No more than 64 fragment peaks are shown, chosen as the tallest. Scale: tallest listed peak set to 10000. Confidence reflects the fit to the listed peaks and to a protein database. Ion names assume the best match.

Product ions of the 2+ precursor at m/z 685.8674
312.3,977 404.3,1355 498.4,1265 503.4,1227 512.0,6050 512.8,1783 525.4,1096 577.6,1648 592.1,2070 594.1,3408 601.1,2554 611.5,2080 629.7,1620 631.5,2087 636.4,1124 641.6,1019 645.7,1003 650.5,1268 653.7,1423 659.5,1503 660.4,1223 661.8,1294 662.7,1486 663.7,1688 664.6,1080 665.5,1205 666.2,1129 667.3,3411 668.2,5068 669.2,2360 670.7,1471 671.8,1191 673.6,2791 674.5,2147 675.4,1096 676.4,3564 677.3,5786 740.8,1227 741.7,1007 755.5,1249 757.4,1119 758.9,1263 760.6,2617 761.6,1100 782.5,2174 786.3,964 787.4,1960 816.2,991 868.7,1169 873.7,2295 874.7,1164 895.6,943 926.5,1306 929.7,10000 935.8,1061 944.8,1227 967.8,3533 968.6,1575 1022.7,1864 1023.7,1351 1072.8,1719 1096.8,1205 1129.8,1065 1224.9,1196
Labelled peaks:
404.3	y3
498.4	b5
503.4	y4
601.1	y10++
611.5	b6
631.5	y5
650.5	y11++
677.3	p-H2O++
760.6	y6
761.6	y6 isotope
868.7	b8
873.7	y7
874.7	y7 isotope
944.8	y8
967.8	b9
968.6	b9 isotope
1072.8	y9
1096.8	b10
1224.9	b11
Proposed peptides:
1. AVQQAIEQVEQK: 0.99
Mods: none; Molecular formula: C58H99N17O21; Theoretical neutral mass: 1369.7201 Da; Mass error: +0.1 ppm; Backbone bonds with an ion: 11 of 11; Stretches of unproven order: none

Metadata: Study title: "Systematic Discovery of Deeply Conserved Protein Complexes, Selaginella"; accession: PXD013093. Species: Selaginella moellendorffii. Experimental condition: run type: fraction series; material: green tissue; extract: native protein extract, size exclusion chromatography; fraction: SEC fraction 04. Cleaved with trypsin. The instrument used was Orbitrap Fusion Lumos. MS2 resolution: low (0.5 m/z tolerance).